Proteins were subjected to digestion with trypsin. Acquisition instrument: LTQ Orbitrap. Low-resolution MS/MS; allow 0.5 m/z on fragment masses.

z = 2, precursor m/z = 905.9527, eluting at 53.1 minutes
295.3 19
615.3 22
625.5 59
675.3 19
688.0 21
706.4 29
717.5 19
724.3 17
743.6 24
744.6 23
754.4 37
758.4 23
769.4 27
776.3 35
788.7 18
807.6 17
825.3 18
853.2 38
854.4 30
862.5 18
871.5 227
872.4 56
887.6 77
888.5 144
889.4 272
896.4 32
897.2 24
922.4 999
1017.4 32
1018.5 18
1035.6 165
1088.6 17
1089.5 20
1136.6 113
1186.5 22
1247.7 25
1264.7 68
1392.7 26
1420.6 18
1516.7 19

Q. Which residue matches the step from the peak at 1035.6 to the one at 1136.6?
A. Observed difference: 101.0. Matching residue: threonine (T). Residue mass: 101.0.

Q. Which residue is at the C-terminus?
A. Arginine, R.

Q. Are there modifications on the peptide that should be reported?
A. Yes - a heavy SILAC label on R16.

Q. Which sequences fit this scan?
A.
* FSALQQTLPAENTDNR[Label:13C(6)] - 99%

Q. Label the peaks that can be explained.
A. 295.3 -> y(2), 625.5 -> y(5), 754.4 -> y(6), 922.4 -> y(8), 1035.6 -> y(9), 1136.6 -> y(10), 1264.7 -> y(11), 1392.7 -> y(12), 675.3 -> b(6), 776.3 -> b(7), 889.4 -> b(8), 1186.5 -> b(11), 1516.7 -> b(14), 1017.4 -> y(9)-H2O, 1247.7 -> y(11)-NH3, 688.0 -> y(12)-H2O^2, 758.4 -> b(7)-H2O, 871.5 -> b(8)-H2O

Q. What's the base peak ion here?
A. For m/z 922.4, the assignment is y(8): the last 8 residues (PAENTDNR), charge 1+.

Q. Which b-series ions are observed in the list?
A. b6, b7, b8, b11 and b14.